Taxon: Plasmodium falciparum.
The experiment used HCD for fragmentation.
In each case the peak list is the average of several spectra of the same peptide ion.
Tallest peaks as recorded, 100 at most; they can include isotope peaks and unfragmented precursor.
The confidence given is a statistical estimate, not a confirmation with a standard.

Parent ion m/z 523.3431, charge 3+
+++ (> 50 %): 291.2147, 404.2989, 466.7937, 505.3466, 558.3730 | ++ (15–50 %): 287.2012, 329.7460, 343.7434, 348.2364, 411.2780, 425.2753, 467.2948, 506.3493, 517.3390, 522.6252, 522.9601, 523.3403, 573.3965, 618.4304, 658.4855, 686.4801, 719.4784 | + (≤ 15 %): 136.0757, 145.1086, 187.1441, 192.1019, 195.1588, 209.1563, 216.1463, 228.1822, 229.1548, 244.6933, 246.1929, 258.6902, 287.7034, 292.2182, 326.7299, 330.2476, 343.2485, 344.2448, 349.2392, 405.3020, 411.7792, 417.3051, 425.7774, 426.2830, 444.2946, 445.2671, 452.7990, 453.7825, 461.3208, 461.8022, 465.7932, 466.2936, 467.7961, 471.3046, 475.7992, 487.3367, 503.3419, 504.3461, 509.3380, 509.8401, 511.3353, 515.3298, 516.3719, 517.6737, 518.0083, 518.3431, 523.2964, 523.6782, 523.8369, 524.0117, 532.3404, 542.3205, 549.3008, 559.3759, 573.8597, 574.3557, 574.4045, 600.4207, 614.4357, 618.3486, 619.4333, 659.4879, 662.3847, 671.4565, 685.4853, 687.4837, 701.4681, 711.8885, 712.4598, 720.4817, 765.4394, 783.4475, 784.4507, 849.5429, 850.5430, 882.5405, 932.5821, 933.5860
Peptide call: (+144.10)-K(+144.10)VGIYTLTLK(+144.10), probability 0.99
Modified residues: an iTRAQ 4-plex tag on the N-terminus, an iTRAQ 4-plex tag on K1 and an iTRAQ 4-plex tag on K10; Chemical formula: C66[13C]9H130N15[15N]3O17; Cleavages seen: 9 of 9
Interpreted peaks: {"136.0757": "imm Y", "145.1086": "tag ion", "209.1563": "b1++", "258.6902": "b2++", "287.2012": "b3++", "287.7034": "b3++ isotope", "291.2147": "y1", "292.2182": "y1 isotope", "343.7434": "b4++", "344.2448": "b4++ isotope", "404.2989": "y2", "405.3020": "y2 isotope", "417.3051": "b1", "425.2753": "b5++", "425.7774": "b5++ isotope", "426.2830": "b5++ 2nd isotope", "466.7937": "b6-H2O++", "467.2948": "b6-H2O++ isotope", "467.7961": "b6-H2O++ 2nd isotope", "475.7992": "b6++", "487.3367": "y3-H2O", "505.3466": "y3", "506.3493": "y3 isotope", "516.3719": "b2", "517.3390": "parent-H2O+++", "517.6737": "parent-H2O+++ isotope", "518.0083": "parent-H2O+++ 2nd isotope", "518.3431": "parent-H2O+++ 3rd isotope", "523.3403": "parent+++", "523.6782": "parent+++ isotope", "524.0117": "parent+++ 2nd isotope", "532.3404": "b7++", "573.3965": "b3", "573.8597": "b8-H2O++", "574.3557": "b8-H2O++ isotope", "574.4045": "b3 isotope", "600.4207": "y4-H2O", "618.4304": "y4", "619.4333": "y4 isotope", "658.4855": "a4", "659.4879": "a4 isotope", "686.4801": "b4", "687.4837": "b4 isotope", "701.4681": "y5-H2O", "719.4784": "y5", "720.4817": "y5 isotope", "849.5429": "b5", "850.5430": "b5 isotope", "882.5405": "y6", "932.5821": "b6-H2O", "933.5860": "b6-H2O isotope"}